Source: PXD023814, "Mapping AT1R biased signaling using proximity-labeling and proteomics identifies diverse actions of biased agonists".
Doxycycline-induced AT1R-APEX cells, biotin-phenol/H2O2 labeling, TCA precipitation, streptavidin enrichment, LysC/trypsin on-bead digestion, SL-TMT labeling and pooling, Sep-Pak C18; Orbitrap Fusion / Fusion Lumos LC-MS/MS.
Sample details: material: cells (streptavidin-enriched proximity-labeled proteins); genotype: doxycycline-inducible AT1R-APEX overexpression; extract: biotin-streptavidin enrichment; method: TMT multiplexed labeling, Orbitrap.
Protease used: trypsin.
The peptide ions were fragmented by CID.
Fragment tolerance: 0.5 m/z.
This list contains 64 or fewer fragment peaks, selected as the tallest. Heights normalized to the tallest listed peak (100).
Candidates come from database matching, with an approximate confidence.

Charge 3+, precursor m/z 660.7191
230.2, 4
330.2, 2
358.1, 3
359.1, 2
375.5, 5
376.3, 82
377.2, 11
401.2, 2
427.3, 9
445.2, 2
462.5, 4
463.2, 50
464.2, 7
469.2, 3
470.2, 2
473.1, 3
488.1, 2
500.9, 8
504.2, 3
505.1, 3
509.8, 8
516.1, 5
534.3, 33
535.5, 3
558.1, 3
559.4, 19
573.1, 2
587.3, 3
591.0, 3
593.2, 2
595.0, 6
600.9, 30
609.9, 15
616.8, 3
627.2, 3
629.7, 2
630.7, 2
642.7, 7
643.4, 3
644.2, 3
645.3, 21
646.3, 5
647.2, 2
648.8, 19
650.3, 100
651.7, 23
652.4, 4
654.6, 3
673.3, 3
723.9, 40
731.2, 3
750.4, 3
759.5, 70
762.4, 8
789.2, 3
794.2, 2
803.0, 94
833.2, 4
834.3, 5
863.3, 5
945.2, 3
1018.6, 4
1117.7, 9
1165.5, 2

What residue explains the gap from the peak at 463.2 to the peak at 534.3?
The spacing comes out at 71.1. That corresponds to alanine (A), residue mass 71.0.

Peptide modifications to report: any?
Yes, modified as follows: a TMT 6/10/11-plex tag on the N-terminus and a TMT 6/10/11-plex tag on K14.

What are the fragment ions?
| m/z | ion |
|---|---|
| 376.3 | y1+ |
| 463.2 | y2+ |
| 534.3 | y3+ |
| 762.4 | y5+ |
| 358.1 | b1+ |
| 1018.6 | b7+ |
| 509.8 | b7++ |
| 1117.7 | b8+ |
| 559.4 | b8++ |
| 609.9 | b9++ |
| 723.9 | b11++ |
| 759.5 | b12++ |
| 803.0 | b13++ |
| 445.2 | y2-H2O+ |
| 645.3 | y4-H2O+ |
| 500.9 | b7-H2O++ |
| 600.9 | b9-H2O++ |
| 650.3 | b10-H2O++ |
| 330.2 | a1+ |
| 427.3 | a2+ |
| 377.2 | y1+ isotope |
| 464.2 | y2+ isotope |
| 535.5 | y3+ isotope |

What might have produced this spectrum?
(tmt)-QPLYSSIVTVEASK(tmt)
How sure: firm, 99%
Other possibilities: nothing close

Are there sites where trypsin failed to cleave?
There are none.